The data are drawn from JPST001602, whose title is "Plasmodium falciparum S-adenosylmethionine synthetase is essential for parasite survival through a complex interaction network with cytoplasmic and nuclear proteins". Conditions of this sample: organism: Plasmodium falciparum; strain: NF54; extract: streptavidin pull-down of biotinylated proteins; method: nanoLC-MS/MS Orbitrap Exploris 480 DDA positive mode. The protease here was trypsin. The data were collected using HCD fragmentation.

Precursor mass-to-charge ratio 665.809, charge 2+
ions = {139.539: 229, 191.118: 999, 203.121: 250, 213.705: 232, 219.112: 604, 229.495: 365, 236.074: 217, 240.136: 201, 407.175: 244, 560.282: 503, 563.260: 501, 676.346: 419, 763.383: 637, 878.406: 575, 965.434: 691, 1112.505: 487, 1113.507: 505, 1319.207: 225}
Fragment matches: 407.18 y3 | 563.26 y5 | 676.35 y6 | 763.38 y7 | 878.41 y8 | 965.43 y9 | 1112.51 y10 | 219.11 b2 | 191.12 a2 | 1113.51 y10 iso1
Match: AFFSDSLGVCER
Match probability: 0.99
Modified residues: none
Calculated mass: 1329.6023 Da
Share of listed intensity explained: 72%
Bonds covered: 7 of 11
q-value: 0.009